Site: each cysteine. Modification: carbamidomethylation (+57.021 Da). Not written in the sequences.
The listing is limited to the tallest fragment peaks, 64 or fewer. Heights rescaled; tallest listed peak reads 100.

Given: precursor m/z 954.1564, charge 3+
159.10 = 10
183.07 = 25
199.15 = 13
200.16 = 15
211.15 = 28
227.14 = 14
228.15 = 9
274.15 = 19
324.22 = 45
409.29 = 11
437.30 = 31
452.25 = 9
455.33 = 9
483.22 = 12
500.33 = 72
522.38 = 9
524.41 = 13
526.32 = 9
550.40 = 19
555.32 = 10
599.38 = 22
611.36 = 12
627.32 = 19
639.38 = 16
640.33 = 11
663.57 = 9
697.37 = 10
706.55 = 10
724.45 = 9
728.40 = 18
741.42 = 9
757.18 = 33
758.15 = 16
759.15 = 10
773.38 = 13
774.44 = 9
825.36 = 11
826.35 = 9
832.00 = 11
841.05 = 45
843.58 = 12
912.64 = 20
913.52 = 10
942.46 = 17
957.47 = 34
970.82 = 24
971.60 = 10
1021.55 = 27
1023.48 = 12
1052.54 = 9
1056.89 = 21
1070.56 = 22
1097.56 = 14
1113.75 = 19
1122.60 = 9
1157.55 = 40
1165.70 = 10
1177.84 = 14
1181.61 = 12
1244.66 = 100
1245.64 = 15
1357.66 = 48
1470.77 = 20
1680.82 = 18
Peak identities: 627.32 is y5, 741.42 is y6 +N, 1052.54 is y9 +VPD, 1165.70 is y10 +I, 825.36 is y14++, 455.33 is b4, 211.15 is b2-NH3, 437.30 is b4-H2O, 1157.55 is b21-H2O++, 200.16 is a2, 159.10 is imm W
Suggested sequence: NIQVDEANLLTWQGLIVPDNPPYDK(+8.01)
Confidence: moderate, 70%

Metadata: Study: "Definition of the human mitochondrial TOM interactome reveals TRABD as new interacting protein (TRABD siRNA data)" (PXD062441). The sample is from Homo sapiens. Recorded for this sample: strain: HEK293 Flp-In T-REx; material: whole cell lysate; medium: SILAC DMEM high glucose with 10% dialyzed FBS; time: 72 h after siRNA transfection; silac mix: TRABD siRNA versus non-targeting siRNA. Enzymatic digestion was performed using trypsin. Mass spectrometer Orbitrap Ascend, fragmentation HCD. Fragment m/z values are accurate only to about 0.5.